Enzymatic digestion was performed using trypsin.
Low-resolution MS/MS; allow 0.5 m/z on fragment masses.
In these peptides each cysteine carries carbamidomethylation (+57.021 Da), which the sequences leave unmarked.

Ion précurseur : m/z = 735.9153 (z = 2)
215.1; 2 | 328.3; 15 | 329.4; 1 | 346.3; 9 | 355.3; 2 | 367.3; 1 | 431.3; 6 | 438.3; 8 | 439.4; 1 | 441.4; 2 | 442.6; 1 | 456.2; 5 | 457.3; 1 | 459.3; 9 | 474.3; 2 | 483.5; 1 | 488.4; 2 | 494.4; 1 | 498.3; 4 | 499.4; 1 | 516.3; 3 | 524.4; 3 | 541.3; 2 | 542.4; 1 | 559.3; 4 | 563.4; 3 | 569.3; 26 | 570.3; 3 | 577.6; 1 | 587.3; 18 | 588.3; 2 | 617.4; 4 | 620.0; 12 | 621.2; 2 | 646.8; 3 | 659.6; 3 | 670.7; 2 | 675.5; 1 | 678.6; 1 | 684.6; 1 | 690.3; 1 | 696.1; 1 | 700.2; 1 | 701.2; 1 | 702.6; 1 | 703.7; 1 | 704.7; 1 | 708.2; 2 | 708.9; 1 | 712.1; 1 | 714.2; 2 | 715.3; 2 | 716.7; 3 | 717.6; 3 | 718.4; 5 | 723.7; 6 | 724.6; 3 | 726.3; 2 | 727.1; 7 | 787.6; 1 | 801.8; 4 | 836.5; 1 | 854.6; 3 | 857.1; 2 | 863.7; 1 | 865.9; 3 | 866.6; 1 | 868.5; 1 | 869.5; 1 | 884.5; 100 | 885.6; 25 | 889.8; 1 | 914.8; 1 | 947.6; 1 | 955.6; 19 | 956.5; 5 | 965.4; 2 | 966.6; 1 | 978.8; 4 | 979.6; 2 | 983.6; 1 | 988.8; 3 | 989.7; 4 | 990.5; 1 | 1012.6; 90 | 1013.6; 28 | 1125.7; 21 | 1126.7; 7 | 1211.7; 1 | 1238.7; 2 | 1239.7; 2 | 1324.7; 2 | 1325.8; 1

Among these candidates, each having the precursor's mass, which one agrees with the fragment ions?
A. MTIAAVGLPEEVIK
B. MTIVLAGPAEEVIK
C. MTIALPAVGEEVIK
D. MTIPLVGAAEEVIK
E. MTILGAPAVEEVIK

The answer is E.

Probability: 99%
Matched peaks: {"b2-H2O+": 215.1, "b3-H2O+": 328.3, "b3+": 346.3, "a4+": 431.3, "b4-H2O+": 441.4, "b4+": 459.3, "b5-H2O+": 498.3, "b5-H2O+ iso1": 499.4, "b5+": 516.3, "a6+": 559.3, "y11++": 563.4, "b6-H2O+": 569.3, "b6+": 587.3, "b6+ iso1": 588.3, "y5+": 617.4, "y12++": 620.0, "p-H2O++": 727.1, "b9+": 854.6, "y8+": 884.5, "y8+ iso1": 885.6, "y9+": 955.6, "y9+ iso1": 956.5, "y10+": 1012.6, "y10+ iso1": 1013.6, "y11+": 1125.7, "y11+ iso1": 1126.7}